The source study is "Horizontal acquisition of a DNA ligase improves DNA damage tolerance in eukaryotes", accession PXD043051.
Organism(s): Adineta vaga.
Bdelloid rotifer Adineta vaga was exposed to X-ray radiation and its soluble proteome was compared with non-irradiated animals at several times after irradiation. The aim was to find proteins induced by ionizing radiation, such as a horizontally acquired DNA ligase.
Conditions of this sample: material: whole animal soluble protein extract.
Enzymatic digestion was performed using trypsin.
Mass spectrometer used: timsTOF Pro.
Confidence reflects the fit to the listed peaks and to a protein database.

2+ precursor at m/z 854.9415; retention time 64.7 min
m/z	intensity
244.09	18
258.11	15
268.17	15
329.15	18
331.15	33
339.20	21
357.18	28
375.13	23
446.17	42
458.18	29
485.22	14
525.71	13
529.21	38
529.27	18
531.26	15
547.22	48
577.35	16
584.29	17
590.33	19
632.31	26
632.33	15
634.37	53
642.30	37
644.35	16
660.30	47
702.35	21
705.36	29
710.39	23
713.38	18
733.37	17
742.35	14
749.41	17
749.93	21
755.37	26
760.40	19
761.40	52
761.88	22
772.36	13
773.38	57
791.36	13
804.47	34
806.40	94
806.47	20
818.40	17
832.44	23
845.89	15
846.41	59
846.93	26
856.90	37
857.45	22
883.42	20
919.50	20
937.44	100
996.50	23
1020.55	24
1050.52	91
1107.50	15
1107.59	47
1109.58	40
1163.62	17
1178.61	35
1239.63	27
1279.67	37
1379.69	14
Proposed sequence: VAC(cam)VTASTDGIGFAIAR (99%)
PTMs: carbamidomethylation on C3
Molecular formula: C73H121N21O24S
Matched intensity: 19%
Cleavages seen: 9 of 16
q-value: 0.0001
Identified fragments:
577.35 → y5
634.37 → y6
804.47 → y8
919.50 → y9
1020.55 → y10
1107.59 → y11
1178.61 → y12
1279.67 → y13
331.15 → b3
531.26 → b5
584.29 → b6-H2O
772.36 → b8-H2O
Likely co-fragmented peptide: AMGADTIIMTDISQSR (2+), giving b5 446.17, b6 547.22, b7 660.30, y6 705.36, y7 806.40, y8 937.44, y9 1050.52, y10 1163.62, y12 1379.69